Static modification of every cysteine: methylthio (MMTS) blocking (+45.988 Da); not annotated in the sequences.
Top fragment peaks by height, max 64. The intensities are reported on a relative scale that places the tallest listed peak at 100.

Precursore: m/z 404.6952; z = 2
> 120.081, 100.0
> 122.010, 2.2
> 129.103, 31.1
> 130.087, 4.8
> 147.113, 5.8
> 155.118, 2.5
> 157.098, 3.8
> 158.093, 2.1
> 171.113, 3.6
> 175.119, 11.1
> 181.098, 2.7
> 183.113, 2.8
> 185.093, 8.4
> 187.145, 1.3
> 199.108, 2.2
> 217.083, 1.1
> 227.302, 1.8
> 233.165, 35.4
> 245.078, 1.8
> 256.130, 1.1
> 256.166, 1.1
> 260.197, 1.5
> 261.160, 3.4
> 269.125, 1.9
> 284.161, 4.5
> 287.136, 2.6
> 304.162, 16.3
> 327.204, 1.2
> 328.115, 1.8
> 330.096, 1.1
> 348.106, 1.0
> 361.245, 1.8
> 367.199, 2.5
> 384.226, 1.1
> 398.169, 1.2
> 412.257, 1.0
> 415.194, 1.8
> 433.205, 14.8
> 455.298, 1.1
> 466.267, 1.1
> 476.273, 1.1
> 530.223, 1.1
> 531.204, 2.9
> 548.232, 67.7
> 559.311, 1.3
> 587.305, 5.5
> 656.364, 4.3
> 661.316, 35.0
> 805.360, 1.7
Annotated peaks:
mz,ion
147.113,y1 +K
261.160,y2 +N
433.205,b4
548.232,b5 +D
129.103,y1-H2O
130.087,y1-NH3
415.194,b4-H2O
530.223,b5-H2O
120.081,Imm-F
Match: EVFGDNK (likely)
Observed mass: 807.376 Da

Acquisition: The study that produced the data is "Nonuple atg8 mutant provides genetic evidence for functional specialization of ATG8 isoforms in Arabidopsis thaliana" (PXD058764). The sample was prepared from Arabidopsis thaliana. Seedlings in ½ MS or nitrogen-free ½ MS overnight, 50 µM biotin 1 h; streptavidin pull-down, on-bead trypsin digestion; nanoLC C18 120 min gradient, Orbitrap Exploris 480 DDA with FAIMS (CV −45/−60/−75 V). Recorded for this sample: strain: Col-0; material: seedlings, 7-day-old; extract: streptavidin pull-down of biotinylated proteins, on-bead trypsin digest. Protease for the digest: trypsin. For these measurements the instrument was Orbitrap Exploris 480 and fragmentation was done by HCD.